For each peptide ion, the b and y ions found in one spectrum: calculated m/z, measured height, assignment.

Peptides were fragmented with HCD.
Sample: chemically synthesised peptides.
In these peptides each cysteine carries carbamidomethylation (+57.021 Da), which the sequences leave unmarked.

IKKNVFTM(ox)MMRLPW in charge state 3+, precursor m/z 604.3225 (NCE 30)
205.10 / 77 "y1"
242.19 / 18 "b2"
292.20 / 3 "b5 2+"
302.15 / 100 "y2"
365.73 / 7 "b6 2+"
370.28 / 3 "b3"
415.23 / 9 "y3"
416.26 / 8 "b7 2+"
417.21 / 3 "y6 2+"
484.32 / 3 "b4"
489.78 / 11 "b8 2+"
490.73 / 4 "y7 2+"
541.25 / 6 "y8 2+"
555.30 / 8 "b9 2+"
571.34 / 26 "y4"
583.39 / 5 "b5"
620.82 / 4 "b10 2+"
698.87 / 27 "b11 2+"
702.38 / 42 "y5"
730.46 / 10 "b6"
755.41 / 41 "b12 2+"
785.39 / 37 "y12 2+"
803.94 / 5 "b13 2+"
831.51 / 5 "b7"
833.42 / 57 "y6"
849.44 / 30 "y13 2+"
978.54 / 2 "b8"
980.45 / 18 "y7"
1081.50 / 12 "y8"
1228.57 / 2 "y9"

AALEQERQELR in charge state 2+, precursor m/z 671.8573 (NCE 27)
143.08 / 4 "b2"
175.12 / 37 "y1"
256.17 / 8 "b3"
288.20 / 100 "y2"
351.21 / 18 "y5 2+"
385.21 / 3 "b4"
479.76 / 28 "y7 2+"
513.27 / 3 "b5"
528.26 / 4 "b9 2+"
545.30 / 6 "y4"
600.82 / 4 "y9 2+"
636.34 / 3 "y10 2+"
642.31 / 5 "b6"
701.41 / 12 "y5"
798.41 / 5 "b7"
926.47 / 4 "b8"
1055.51 / 70 "b9"
1168.60 / 18 "b10"

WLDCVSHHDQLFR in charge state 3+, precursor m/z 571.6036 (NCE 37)
175.12 / 93 "y1"
322.19 / 16 "y2"
408.21 / 31 "y6 2+"
435.27 / 12 "y3"
476.74 / 38 "y7 2+"
520.26 / 37 "y8 2+"
563.33 / 63 "y4"
569.79 / 12 "y9 2+"
649.81 / 32 "y10 2+"
678.36 / 63 "y5"
707.32 / 49 "y11 2+"
763.86 / 23 "y12 2+"
815.42 / 100 "y6"
952.47 / 33 "y7"
1039.51 / 67 "y8"
1138.58 / 11 "y9"

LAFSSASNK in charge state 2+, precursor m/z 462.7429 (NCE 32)
147.11 / 7 "y1"
185.13 / 55 "b2"
261.16 / 15 "y2"
332.20 / 3 "b3"
348.19 / 25 "y3"
370.68 / 3 "y7 2+"
419.22 / 14 "y4"
419.23 / 14 "b4"
506.26 / 34 "y5"
506.26 / 34 "b5"
593.29 / 65 "y6"
740.36 / 100 "y7"
811.39 / 49 "y8"

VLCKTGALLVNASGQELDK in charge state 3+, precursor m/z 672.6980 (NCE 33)
147.11 / 52 "y1"
213.16 / 28 "b2"
262.14 / 19 "y2"
373.19 / 18 "b3"
375.22 / 26 "y3"
422.24 / 15 "b8 2+"
478.78 / 13 "b9 2+"
504.27 / 26 "y4"
602.33 / 10 "b5"
632.33 / 21 "y5"
689.35 / 75 "y6"
730.39 / 24 "b7"
776.38 / 100 "y7"
843.48 / 83 "b8"
847.42 / 61 "y8"
956.56 / 50 "b9"
961.46 / 98 "y9"
1060.53 / 25 "y10"

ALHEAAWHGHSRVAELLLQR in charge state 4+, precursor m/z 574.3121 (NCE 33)
175.12 / 22 "y1"
185.13 / 17 "b2"
226.12 / 8 "b4 2+"
297.16 / 5 "b6 2+"
303.18 / 5 "y2"
322.19 / 24 "b3"
416.26 / 13 "y3"
451.23 / 7 "b4"
458.72 / 3 "b8 2+"
460.27 / 8 "y12 3+"
487.24 / 3 "b9 2+"
505.95 / 32 "y13 3+"
522.27 / 10 "b5"
529.35 / 10 "y4"
551.61 / 4 "b15 3+"
567.98 / 8 "y14 3+"
589.30 / 3 "b16 3+"
591.66 / 8 "y15 3+"
592.86 / 15 "y10 2+"
615.34 / 32 "y16 3+"
642.43 / 9 "y5"
658.35 / 41 "y17 3+"
661.39 / 31 "y11 2+"
689.90 / 100 "y12 2+"
704.04 / 64 "y18 3+"
758.43 / 32 "y13 2+"
779.38 / 17 "b7"
851.47 / 11 "y14 2+"
886.99 / 7 "y15 2+"
922.51 / 16 "y16 2+"
987.03 / 8 "y17 2+"